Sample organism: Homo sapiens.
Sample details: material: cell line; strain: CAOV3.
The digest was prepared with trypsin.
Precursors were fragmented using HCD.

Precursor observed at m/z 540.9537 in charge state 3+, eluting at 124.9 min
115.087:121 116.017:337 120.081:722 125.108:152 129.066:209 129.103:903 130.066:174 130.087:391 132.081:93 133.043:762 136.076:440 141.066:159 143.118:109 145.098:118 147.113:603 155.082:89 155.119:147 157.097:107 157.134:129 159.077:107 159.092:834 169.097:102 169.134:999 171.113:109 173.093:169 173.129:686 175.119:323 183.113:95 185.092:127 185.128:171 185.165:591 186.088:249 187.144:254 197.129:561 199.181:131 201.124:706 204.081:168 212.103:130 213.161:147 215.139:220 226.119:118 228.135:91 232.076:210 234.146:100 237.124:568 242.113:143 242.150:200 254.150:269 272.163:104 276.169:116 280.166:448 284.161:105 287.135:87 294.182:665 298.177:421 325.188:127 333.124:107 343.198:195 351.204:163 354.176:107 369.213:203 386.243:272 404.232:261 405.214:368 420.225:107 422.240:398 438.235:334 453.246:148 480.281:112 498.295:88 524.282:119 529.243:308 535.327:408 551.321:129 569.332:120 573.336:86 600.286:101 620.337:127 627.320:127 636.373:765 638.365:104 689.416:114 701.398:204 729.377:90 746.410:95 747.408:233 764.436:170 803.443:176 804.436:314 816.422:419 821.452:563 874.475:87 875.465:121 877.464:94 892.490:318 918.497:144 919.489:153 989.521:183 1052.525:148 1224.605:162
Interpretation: LSPVTAC[+57.0215]AGQTLQFK
Certainty: 99%
Chemical formula: C71H117N19O22S; Calculated mass: 1619.8341 Da; Mass error: +3.2 ppm; Share of listed intensity explained: 53%; Taxon: Homo sapiens; Order not shown by the fragments: L1-S2
Assignments:
* 120.081 = imm(F)
* 129.103 = y1-H2O
* 130.087 = y1-NH3
* 133.043 = imm(C(cam))
* 147.113 = y1
* 173.129 = a2
* 183.113 = b2-H2O
* 201.124 = b2
* 254.150 = internal-VTA-H2O
* 272.163 = internal-VTA
* 276.169 = y2-H2O
* 280.166 = b3-H2O
* 284.161 = internal-SPV
* 287.135 = internal-GQT
* 294.182 = y2
* 298.177 = b3
* 325.188 = internal-QTL-H2O
* 333.124 = internal-TAC[+57.0215]
* 343.198 = internal-QTL
* 369.213 = internal-PVTA
* 404.232 = y3-H2O
* 405.214 = y3-NH3
* 422.240 = y3
* 438.235 = y8-NH3^2
* 480.281 = b5-H2O
* 498.295 = b5
* 529.243 = internal-PVTAC[+57.0215]
* 535.327 = y4
* 551.321 = b6-H2O
* 569.332 = b6
* 600.286 = internal-PVTAC[+57.0215]A
* 636.373 = y5
* 747.408 = y6-NH3
* 764.436 = y6
* 803.443 = y7-H2O
* 804.436 = y7-NH3
* 821.452 = y7
* 874.475 = y8-H2O
* 875.465 = y8-NH3
* 892.490 = y8
* 1052.525 = y9
* 1224.605 = y11